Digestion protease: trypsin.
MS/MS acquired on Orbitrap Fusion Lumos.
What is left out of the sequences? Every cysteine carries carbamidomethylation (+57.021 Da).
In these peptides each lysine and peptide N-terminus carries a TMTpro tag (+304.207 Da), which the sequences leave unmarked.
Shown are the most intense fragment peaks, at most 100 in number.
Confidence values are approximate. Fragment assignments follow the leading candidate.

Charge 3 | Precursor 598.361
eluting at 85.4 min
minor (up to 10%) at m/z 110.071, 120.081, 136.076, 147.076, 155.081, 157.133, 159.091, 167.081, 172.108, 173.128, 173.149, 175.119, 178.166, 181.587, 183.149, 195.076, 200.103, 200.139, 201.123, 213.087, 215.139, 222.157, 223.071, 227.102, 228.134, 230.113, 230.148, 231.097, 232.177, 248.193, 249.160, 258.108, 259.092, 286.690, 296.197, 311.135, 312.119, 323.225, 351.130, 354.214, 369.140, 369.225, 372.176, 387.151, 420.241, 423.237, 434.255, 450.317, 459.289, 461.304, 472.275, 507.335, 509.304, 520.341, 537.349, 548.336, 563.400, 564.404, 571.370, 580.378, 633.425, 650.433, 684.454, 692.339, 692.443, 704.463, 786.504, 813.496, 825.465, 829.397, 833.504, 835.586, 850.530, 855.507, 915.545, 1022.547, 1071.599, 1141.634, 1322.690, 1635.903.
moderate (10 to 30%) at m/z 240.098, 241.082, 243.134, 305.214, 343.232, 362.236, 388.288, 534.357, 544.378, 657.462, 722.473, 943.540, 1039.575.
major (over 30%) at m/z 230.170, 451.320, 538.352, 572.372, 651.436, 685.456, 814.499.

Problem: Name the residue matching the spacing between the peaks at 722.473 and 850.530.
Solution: Observed 128.057, residue mass 128.059, matched to glutamine (Q).

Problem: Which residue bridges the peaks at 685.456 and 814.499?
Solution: A difference of 129.043 is observed; it matches glutamate (E), residue mass 129.043.

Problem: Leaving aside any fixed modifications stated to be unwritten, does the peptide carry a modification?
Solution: None to report.

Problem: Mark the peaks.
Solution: 572.372 b3, 685.456 b4, 538.352 y2, 451.320 y1, 814.499 b5, 651.436 y3, 305.214 tag ion, 943.540 b6, 362.236 b1, 722.473 y4, 544.378 a3, 240.098 internal EQ-H2O, 241.082 internal EE-H2O, 243.134 internal LE, 657.462 a4, 259.092 internal EE, 258.108 internal EQ, 369.140 internal EEQ-H2O, 786.504 a5, 1071.599 b7, 387.151 internal EEQ, 372.176 internal LEE, 915.545 a6, 200.103 internal QA, 172.108 internal QA-CO, 833.504 y5-NH3, 850.530 y5, 231.097 internal EE-CO, 215.139 internal LE-CO, 459.289 b2, 201.123 internal LS, 520.341 y2-H2O, 633.425 y3-H2O, 704.463 y4-H2O, 230.113 internal EQ-CO, 173.128 internal LS-CO

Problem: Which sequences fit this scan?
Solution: GPLLEEQALSK
Reliability: 0.99

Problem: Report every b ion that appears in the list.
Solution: b1, b2, b3, b4, b5, b6 and b7.

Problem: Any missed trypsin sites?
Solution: None.

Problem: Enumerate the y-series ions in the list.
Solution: y1, y2, y3, y4 and y5.